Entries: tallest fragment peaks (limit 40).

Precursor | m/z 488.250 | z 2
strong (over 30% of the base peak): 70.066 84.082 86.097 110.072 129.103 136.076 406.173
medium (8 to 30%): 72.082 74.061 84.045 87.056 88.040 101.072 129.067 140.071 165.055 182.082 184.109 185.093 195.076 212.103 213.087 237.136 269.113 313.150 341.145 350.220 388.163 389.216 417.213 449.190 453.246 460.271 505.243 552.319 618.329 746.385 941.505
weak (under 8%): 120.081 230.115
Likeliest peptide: QTGALVHSY
Confidence in the match: confident, 99%
PTMs: none
Chemical formula: C43H66N12O14
Theoretical neutral mass: 974.4821 Da
Share of listed intensity explained: 61%
Bonds covered: 6 of 8
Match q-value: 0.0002
Source protein: F-box-like/WD repeat-containing protein TBL1XR1 (TBL1XR1, Q9BZK7)
Location: 472-480
Species: Homo sapiens
Neutral mass: 974.485 Da
Annotation:
72.082	immonium V
74.061	immonium T
84.045	immonium Q-NH3
86.097	immonium L/I
101.072	a(1)
110.072	immonium H
129.067	internal GA
136.076	immonium Y
182.082	y(1)
212.103	b(2)-H2O
213.087	b(2)-NH3
230.115	b(2)
237.136	internal VH
269.113	y(2)
341.145	b(4)-NH3
350.220	internal LVH
388.163	y(3)-H2O
406.173	y(3)
453.246	b(5)-H2O
505.243	y(4)
552.319	b(6)-H2O
618.329	y(5)
746.385	y(7)

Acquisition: organism=Homo sapiens. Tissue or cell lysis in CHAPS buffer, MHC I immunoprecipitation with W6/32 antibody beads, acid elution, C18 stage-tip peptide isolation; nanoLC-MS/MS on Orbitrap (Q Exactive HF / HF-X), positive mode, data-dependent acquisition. Conditions of this sample: extract: MHC class I immunoprecipitated peptides. No protease digestion was performed before the peptides were measured.